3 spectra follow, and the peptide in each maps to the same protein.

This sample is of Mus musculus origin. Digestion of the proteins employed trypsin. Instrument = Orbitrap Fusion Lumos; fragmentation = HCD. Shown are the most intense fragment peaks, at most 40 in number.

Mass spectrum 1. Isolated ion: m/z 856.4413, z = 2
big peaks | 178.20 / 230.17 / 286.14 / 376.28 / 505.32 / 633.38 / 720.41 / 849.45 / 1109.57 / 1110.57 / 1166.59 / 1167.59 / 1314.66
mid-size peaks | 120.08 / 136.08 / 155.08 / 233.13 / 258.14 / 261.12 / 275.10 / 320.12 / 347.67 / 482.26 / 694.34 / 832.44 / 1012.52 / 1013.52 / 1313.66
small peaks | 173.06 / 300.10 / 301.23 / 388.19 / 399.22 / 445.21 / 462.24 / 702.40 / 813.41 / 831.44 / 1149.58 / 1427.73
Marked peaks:
* 376.28 = y1+
* 505.32 = y2+
* 633.38 = y3+
* 720.41 = y4+
* 849.45 = y5+
* 1012.52 = y6+
* 1109.57 = y7+
* 1166.59 = y8+
* 1313.66 = y9+
* 173.06 = b2+
* 286.14 = b3+
* 399.22 = b4+
* 702.40 = y4-H2O+
* 831.44 = y5-H2O+
* 258.14 = a3+
* 155.08 = int GP
* 233.13 = int PY-CO
* 261.12 = int PY
* 120.08 = immonium F
* 136.08 = immonium Y
* 230.17 = whole tag
Interpretation: DGLLFGPYESQEK(+229.16) (confidence 0.99)

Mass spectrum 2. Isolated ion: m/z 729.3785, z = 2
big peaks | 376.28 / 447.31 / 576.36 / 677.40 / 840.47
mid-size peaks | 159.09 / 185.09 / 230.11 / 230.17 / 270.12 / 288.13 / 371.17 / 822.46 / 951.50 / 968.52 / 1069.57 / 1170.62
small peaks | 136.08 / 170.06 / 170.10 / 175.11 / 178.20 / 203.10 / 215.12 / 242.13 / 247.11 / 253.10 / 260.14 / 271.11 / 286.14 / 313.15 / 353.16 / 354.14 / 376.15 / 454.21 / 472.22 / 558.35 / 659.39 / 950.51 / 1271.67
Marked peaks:
* 376.28 = y1+
* 447.31 = y2+
* 576.36 = y3+
* 677.40 = y4+
* 840.47 = y5+
* 968.52 = y6+
* 1069.57 = y7+
* 1170.62 = y8+
* 1271.67 = y9+
* 288.13 = b2+
* 558.35 = y3-H2O+
* 659.39 = y4-H2O+
* 822.46 = y5-H2O+
* 950.51 = y6-H2O+
* 951.50 = y6-NH3+
* 270.12 = b2-H2O+
* 371.17 = b3-H2O+
* 472.22 = b4-H2O+
* 260.14 = a2+
* 175.11 = int TT-CO
* 185.09 = int TT-H2O
* 203.10 = int TT
* 230.11 = int TQ
* 136.08 = immonium Y
* 159.09 = immonium W
* 230.17 = whole tag
Interpretation: WTTTQYTEAK(+229.16) (confidence 0.99)

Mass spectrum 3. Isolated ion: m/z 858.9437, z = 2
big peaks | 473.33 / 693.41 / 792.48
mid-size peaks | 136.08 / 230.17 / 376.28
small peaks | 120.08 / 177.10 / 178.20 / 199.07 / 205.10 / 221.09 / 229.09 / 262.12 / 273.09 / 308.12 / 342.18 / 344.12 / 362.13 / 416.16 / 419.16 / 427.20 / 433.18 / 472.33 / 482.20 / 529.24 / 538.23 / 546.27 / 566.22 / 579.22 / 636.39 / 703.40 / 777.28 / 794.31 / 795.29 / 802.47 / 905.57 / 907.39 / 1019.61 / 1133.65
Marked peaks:
* 376.28 = y1+
* 473.33 = y2+
* 636.39 = y3+
* 693.41 = y4+
* 792.48 = y5+
* 905.57 = y6+
* 1019.61 = y7+
* 1133.65 = y8+
* 199.07 = b2-H2O+
* 362.13 = b3-H2O+
* 419.16 = b4-H2O+
* 566.22 = b5-H2O+
* 794.31 = b7-H2O+
* 795.29 = b7-NH3+
* 907.39 = b8-H2O+
* 177.10 = int GF-CO
* 205.10 = int GF
* 221.09 = int YG
* 229.09 = int NN
* 262.12 = int FN
* 308.12 = int SYG
* 342.18 = int NNI
* 433.18 = int GFNN
* 482.20 = int YGFN
* 120.08 = immonium F
* 136.08 = immonium Y
* 230.17 = whole tag
Interpretation: ESYGFNNIVGYPK(+229.16) (confidence 0.99)

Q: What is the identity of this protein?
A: Dimethylglycine dehydrogenase, mitochondrial (Dmgdh, Q9DBT9).

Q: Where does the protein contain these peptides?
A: DGLLFGPYESQEK (298-310), WTTTQYTEAK (428-437), ESYGFNNIVGYPK (440-452).

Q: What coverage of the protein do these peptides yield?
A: covered=36; length=869 residues; coverage=4%